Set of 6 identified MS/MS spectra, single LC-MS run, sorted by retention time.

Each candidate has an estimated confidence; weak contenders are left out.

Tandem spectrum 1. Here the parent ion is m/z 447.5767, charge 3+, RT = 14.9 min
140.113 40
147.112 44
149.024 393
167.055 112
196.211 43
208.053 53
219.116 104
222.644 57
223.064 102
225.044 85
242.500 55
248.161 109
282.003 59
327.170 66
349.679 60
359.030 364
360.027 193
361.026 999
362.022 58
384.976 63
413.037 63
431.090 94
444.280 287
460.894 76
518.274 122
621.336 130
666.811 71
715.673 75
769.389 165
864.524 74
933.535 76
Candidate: VEREPSAQPVTK (99%)
Elemental formula: C57H97N17O20 | Order not shown by the fragments: E2-S6, P9-V10
Ions assigned: [(147.112, "y1"), (222.644, "y4^2"), (248.161, "y2"), (349.679, "b6^2"), (444.280, "y4"), (621.336, "y11^2"), (769.389, "b7")]

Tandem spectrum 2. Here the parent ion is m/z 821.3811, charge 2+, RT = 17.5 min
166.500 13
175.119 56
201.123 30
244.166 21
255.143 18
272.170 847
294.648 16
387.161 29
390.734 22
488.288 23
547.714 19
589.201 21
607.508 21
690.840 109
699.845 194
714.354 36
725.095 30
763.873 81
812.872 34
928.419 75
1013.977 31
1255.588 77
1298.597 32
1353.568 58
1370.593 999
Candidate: DRDANIQDVNNDPR (90%)
Elemental formula: C64H104N24O27 | Order not shown by the fragments: R2-D3, A4-D8, V9-N11
Ions assigned: [(175.119, "y1"), (255.143, "y2-17"), (272.170, "y2"), (387.161, "b3"), (714.354, "y6"), (763.873, "y13^2"), (812.872, "prec-17^2"), (928.419, "b8"), (1255.588, "b11"), (1353.568, "b12-17"), (1370.593, "b12")]

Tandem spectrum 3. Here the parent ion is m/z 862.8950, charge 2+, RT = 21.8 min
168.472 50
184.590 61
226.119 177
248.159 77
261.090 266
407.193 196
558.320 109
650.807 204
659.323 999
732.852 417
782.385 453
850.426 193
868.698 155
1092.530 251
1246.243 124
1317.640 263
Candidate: MEFPQNQSSTAQQTK (90%)
Elemental formula: C71H113N21O27S | Order not shown by the fragments: M1-E2, P4-Q5, N6-Q7, S8-Q13, T14-K15
Ions assigned: [(226.119, "internal PQ"), (248.159, "y2"), (261.090, "b2"), (650.807, "y12-17^2"), (659.323, "y12^2"), (732.852, "y13^2"), (850.426, "y8"), (1092.530, "y10"), (1317.640, "y12")]

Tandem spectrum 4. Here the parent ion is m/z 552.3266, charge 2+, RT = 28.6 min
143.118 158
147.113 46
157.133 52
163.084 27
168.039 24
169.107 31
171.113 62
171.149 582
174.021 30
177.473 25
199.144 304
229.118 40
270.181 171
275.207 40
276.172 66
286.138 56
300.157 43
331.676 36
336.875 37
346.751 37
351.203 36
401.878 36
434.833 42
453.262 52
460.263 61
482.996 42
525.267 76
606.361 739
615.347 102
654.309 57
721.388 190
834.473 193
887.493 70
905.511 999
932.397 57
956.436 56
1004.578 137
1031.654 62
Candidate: VVALDPSFKK (99%)
Elemental formula: C52H86N12O14 | Source protein: Alpha,alpha-trehalose-phosphate synthase [UDP-forming] 5 (TPS5, O23617) | Species: Arabidopsis thaliana | Order not shown by the fragments: P6-F8
Ions assigned: [(143.118, "internal VA-28"), (147.113, "y1"), (171.113, "internal VA"), (171.149, "a2"), (199.144, "b2"), (229.118, "internal LD"), (270.181, "b3"), (275.207, "y2"), (276.172, "internal FK"), (300.157, "internal ALD"), (453.262, "y8^2"), (606.361, "y5"), (721.388, "y6"), (834.473, "y7"), (887.493, "y8-18"), (905.511, "y8"), (1004.578, "y9")]

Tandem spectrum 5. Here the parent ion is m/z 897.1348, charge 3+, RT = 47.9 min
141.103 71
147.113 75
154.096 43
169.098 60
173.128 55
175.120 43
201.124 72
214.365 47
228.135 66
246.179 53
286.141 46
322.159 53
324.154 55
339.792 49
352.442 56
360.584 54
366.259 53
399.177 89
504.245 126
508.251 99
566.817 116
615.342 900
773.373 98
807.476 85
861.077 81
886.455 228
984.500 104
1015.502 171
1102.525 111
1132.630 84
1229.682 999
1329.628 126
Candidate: NHFIFNIESTGSLPPEVLFTEAVK (90%)
Elemental formula: C125H189N29O37 | Order not shown by the fragments: N1-F3, I4-N6, T10-L13, P15-V17, L18-A22
Ions assigned: [(147.113, "y1"), (173.128, "internal SL-28"), (201.124, "internal SL"), (228.135, "internal NI"), (246.179, "y2"), (324.154, "internal PPE"), (399.177, "b3"), (504.245, "internal FNIE"), (508.251, "b8^2"), (566.817, "y10^2"), (615.342, "y11^2"), (773.373, "b6"), (807.476, "y7"), (886.455, "b7"), (1015.502, "b8"), (1102.525, "b9"), (1132.630, "y10"), (1229.682, "y11"), (1329.628, "b12-18")]

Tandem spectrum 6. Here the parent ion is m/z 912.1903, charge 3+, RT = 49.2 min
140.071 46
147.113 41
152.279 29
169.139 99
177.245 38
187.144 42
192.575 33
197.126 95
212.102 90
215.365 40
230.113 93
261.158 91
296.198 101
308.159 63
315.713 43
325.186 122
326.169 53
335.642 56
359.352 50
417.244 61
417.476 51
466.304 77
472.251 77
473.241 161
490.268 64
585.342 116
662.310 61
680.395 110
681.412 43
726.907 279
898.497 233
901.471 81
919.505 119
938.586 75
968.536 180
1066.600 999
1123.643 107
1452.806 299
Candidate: QTIFLPVVGLVDPDTLKPGDLVGVNK (90%)
Elemental formula: C126H208N30O37 | Order not shown by the fragments: Q1-T2, I3-F4, P6-V7, V8-D12, P13-K17, P18-V22, G23-V24
Ions assigned: [(147.113, "y1"), (212.102, "b2-18"), (230.113, "b2"), (261.158, "y2"), (296.198, "internal PVV"), (325.186, "b3-18"), (326.169, "b3-17"), (417.244, "y4"), (466.304, "internal PVVGL"), (472.251, "b4-18"), (473.241, "b4-17"), (490.268, "b4"), (585.342, "b5-18"), (726.907, "y14^2"), (898.497, "y9"), (968.536, "y19^2"), (1066.600, "y21^2"), (1452.806, "y14")]

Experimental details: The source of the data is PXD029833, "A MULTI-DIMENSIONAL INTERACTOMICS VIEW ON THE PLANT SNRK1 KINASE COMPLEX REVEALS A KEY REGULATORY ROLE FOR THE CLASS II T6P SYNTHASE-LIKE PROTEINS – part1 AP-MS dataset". Origin (species): Arabidopsis thaliana. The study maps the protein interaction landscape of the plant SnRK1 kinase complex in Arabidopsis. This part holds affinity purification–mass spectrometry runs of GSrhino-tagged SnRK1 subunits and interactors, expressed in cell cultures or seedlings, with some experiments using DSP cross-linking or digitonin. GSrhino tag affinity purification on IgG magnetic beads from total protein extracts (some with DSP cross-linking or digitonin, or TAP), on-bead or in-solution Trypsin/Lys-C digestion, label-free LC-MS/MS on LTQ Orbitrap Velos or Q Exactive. Proteolytic enzyme: trypsin.